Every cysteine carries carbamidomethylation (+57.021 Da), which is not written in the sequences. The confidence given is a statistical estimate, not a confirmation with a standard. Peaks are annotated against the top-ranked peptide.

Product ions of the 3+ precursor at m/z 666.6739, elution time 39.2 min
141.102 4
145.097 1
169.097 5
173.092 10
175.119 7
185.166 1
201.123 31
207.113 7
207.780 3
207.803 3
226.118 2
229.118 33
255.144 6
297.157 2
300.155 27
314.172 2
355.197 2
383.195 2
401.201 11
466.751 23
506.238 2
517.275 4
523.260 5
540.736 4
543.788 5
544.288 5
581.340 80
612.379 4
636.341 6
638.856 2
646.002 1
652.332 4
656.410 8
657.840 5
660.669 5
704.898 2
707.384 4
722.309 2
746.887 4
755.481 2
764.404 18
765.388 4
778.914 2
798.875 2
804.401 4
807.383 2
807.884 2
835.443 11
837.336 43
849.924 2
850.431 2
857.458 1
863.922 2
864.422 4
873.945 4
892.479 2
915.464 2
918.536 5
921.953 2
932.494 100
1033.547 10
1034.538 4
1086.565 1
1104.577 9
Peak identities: 175.119 -> y1, 656.410 -> y6, 755.481 -> y7, 918.536 -> y8, 581.340 -> y10 2+, 638.856 -> y11 2+, 746.887 -> y13 2+, 804.401 -> y14 2+, 506.238 -> b4, 722.309 -> b6, 837.336 -> b7, 540.736 -> b9 2+, 807.383 -> b14 2+, 863.922 -> b15 2+, 255.144 -> y2-NH3, 873.945 -> y15-NH3 2+, 798.875 -> b14-NH3 2+, 207.113 -> a2, 660.669 -> parent-H2O 3+, 807.884 -> b14 2+ M+1, 864.422 -> b15 2+ M+1
Possible peptides: {"SFRDSEDSRYVGLTLPR": "99%"}
Modifications: none
Share of listed intensity explained: 34%
Cleavages seen: 10 of 16
Measured neutral mass: 1997.000 Da
Likely also present: DLATPAGALANYR/2 at m/z 666.85, with 229.118 -> b2, 300.155 -> b3, 401.201 -> b4, 523.260 -> y4, 636.341 -> y5, 707.384 -> y6, 764.404 -> y7, 835.443 -> y8, 932.494 -> y9, 1033.547 -> y10, 1104.577 -> y11

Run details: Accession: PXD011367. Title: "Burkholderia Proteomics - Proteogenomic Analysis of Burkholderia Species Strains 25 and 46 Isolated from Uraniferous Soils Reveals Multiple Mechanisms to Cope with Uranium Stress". The specimen is from Burkholderia sp. H5.7(2011). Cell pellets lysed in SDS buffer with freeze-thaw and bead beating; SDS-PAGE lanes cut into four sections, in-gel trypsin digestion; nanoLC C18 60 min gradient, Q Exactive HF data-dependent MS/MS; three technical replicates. Conditions of this sample: strain: SRS-46; genome: SAMN08567954; material: cells; treatment: uranyl nitrate; dose: 1000 µM uranium; time: 1 day; medium: 4 M medium with 0.04% yeast extract. Protease used: trypsin.